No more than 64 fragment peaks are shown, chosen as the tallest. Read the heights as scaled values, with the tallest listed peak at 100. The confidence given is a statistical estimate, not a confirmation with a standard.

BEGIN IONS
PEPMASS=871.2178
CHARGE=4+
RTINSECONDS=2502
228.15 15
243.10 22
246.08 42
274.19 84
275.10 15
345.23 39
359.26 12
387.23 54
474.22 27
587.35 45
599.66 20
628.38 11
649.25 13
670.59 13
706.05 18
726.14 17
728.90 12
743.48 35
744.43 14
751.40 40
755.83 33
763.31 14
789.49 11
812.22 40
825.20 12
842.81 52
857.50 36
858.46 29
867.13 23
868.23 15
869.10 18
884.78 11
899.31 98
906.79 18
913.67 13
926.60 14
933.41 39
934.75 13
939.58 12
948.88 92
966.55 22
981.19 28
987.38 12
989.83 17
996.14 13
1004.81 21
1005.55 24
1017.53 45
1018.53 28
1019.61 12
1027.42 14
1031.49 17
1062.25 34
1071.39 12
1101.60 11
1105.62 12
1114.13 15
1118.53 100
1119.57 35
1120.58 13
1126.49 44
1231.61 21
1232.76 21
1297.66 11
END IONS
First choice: C[Carbamidomethyl]IIPNEKKASGVIDSALVLNQLTC[Carbamidomethyl]NGVLEGIR (prob. 99%)
PTMs: carbamidomethylation on C1 and carbamidomethylation on C24
Chemical formula: C149H257N43O48S2
Monoisotopic mass: 3480.8433 Da
Bonds covered: 17 of 31
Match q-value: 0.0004
Source protein: Myosin-3 (myo-3, P12844)
Taxon: Caenorhabditis elegans
Precursor neutral mass: 3480.842 Da
Residues whose order the peaks leave open: C1-I2, P4-V12, D14-A16, G26-V27, G30-R32
Ions assigned: 246.08 is a2, 274.19 is b2, 345.23 is y3, 359.26 is a3, 387.23 is b3, 474.22 is y4, 587.35 is y5, 670.59 is b19+++, 706.05 is b13++, 743.48 is y7, 744.43 is y7 M+1, 751.40 is b21+++, 842.81 is b16++, 857.50 is y8, 899.31 is b17++, 939.58 is b18-H2O++, 948.88 is b18++, 966.55 is b8-NH3, 996.14 is b19-H2O++, 1005.55 is b19++, 1017.53 is y9, 1018.53 is y9 M+1, 1062.25 is b20++, 1118.53 is y10, 1119.57 is y10 M+1, 1126.49 is b21++, 1231.61 is y11, 1297.66 is b12

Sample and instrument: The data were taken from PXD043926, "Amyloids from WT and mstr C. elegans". Biological source: Caenorhabditis elegans. Enzymatic digestion was performed using trypsin. The fragmentation method was HCD, and the measurements were made on Orbitrap Fusion Lumos. MS2 resolution: low (0.5 m/z tolerance).